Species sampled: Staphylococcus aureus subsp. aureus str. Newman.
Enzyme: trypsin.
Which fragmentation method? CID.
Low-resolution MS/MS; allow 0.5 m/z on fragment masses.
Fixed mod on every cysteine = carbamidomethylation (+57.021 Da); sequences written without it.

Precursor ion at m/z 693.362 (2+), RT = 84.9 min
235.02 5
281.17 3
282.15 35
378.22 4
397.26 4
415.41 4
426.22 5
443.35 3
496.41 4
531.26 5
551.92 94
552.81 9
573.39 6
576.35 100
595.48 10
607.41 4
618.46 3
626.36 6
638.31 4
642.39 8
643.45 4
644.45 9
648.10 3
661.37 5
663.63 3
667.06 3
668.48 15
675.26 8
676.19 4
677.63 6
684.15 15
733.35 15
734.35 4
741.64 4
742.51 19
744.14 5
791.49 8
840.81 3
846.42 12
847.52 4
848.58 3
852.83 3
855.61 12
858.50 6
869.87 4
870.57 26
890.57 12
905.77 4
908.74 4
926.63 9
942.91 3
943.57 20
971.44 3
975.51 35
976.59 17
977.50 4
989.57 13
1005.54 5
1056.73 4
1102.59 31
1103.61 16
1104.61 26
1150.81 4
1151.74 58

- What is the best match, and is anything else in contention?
  SM(+15.99)PQALFVVDPR(+10.01)
Assignment confidence: 0.99

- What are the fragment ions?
  576.35: y10++
1151.74: y10+
282.15: y2+
1104.61: b10+
742.51: y6+
989.57: b9+
855.61: y7+
890.57: b8+
595.48: y5+
644.45: b6+
926.63: y8+
791.49: b7+
626.36: b6-H2O+
235.02: b2+
531.26: b5+
397.26: y3+
496.41: y4+
443.35: b4-NH3+

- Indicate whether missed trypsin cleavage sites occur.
  None.